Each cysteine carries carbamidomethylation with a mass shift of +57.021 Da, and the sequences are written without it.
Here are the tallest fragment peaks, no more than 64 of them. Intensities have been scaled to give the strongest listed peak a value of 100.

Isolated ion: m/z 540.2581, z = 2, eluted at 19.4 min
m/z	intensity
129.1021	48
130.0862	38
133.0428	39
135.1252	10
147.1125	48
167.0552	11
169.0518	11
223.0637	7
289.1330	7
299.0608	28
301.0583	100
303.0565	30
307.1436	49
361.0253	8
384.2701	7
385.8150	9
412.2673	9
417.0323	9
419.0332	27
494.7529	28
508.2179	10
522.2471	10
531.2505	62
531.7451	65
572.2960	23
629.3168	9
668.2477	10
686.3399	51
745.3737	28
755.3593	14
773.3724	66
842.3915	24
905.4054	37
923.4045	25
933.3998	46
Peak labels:
m/z 147.1125: y(1) +K
m/z 307.1436: y(2) +C
m/z 508.2179: y(5) +GGS
m/z 668.2477: y(6) +C
m/z 923.4045: y(9) +VGV
m/z 412.2673: b(4)
m/z 572.2960: b(5) +C
m/z 629.3168: b(6) +G
m/z 686.3399: b(7) +G
m/z 773.3724: b(8) +S
m/z 933.3998: b(9) +C
m/z 129.1021: y(1)-H2O
m/z 130.0862: y(1)-NH3
m/z 289.1330: y(2)-H2O
m/z 755.3593: b(8)-H2O
m/z 384.2701: a(4)
m/z 745.3737: a(8)
m/z 905.4054: a(9)
m/z 531.2505: parent-H2O++
m/z 531.7451: parent-NH3++
m/z 133.0428: immonium C(cam)
ID: RVGVCGGSCK (99%)
Elemental formula: C41H74N16O14S2
Calculated mass: 1078.5012 Da
Precursor error: +0.4 ppm
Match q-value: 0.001
From protein: Keratin, type II cuticular Hb6 (KRT86, O43790)
Organism: Homo sapiens
Stretches of unproven order: V2-V4

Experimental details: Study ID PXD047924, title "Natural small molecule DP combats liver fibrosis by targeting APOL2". The analysed material came from Homo sapiens. Proteins were digested with trypsin. Fragment spectra were generated by HCD and measured on Q Exactive.